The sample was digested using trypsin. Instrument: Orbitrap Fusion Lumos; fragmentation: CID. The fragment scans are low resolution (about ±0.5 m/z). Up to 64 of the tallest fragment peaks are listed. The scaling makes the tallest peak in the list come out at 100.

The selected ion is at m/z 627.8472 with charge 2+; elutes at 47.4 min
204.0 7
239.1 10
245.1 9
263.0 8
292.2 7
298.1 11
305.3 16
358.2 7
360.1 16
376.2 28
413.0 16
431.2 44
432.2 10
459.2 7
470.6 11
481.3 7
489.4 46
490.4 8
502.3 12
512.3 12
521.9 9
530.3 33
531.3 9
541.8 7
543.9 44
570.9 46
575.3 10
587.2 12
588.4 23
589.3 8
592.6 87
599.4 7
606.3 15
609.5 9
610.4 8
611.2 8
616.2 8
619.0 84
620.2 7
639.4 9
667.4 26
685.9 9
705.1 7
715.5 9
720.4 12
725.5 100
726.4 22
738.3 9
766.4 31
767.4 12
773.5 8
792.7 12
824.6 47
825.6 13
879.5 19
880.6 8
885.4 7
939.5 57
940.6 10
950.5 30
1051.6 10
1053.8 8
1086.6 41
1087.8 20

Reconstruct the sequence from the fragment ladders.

The precursor ion (m/z 627.8472, charge 2+) has a neutral mass of 1253.680 Da.

With water plus a proton (19.018) as the starting point, the y ladder from the C-terminus reads:
y2 204.0: +185.0 = possibly A + N, or G + K/Q
y3 305.3: +101.3 = T
y4 376.2: +70.9 = A
y5 489.4: +113.2 = L/I
y6 588.4: +99.0 = V
y7 725.5: +137.1 = H
y8 824.6: +99.1 = V
y9 939.5: +114.9 = D
y10 1086.6: +147.1 = F
Intact peptide (MH+) less the final y ion: 168.1 = possibly A + P

The b-ion series, read from the N-terminus, with a start of 1.007 (one proton):
b 431.2: +430.2 = a stretch of undetermined residues
b 530.3: +99.1 = V
b 667.4: +137.1 = H
b 766.4: +99.0 = V
b 879.5: +113.1 = L/I
b 950.5: +71.0 = A
b 1051.6: +101.1 = T
How far from the last b ion to MH+ minus water? 185.1 = possibly A + N, or G + K/Q

That gives [gap 168.1]FDVHVLAT[gap 185.0]; these steps do not settle the rest. Any L could be I.

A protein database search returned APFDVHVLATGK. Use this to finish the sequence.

The gap of 168.1 is AP, calculated 168.090.
The gap of 185.0 is GK, calculated 185.116.
The whole peptide comes to 1253.677 Da, against 1253.680 measured.

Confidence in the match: firm, 99%
Annotation: 204.0 y2; 298.1 b3-H2O; 305.3 y3; 358.2 y4-H2O; 376.2 y4; 413.0 y8^2; 431.2 b4; 432.2 b4 isotope; 470.6 y9^2; 489.4 y5; 490.4 y5 isotope; 502.3 a5; 512.3 b5-H2O; 530.3 b5; 531.3 b5 isotope; 543.9 y10^2; 588.4 y6; 589.3 y6 isotope; 592.6 y11^2; 619.0 precursor-H2O^2; 639.4 a6; 667.4 b6; 725.5 y7; 726.4 y7 isotope; 766.4 b7; 767.4 b7 isotope; 824.6 y8; 825.6 y8 isotope; 879.5 b8; 880.6 b8 isotope; 939.5 y9; 940.6 y9 isotope; 950.5 b9; 1051.6 b10; 1086.6 y10; 1087.8 y10 isotope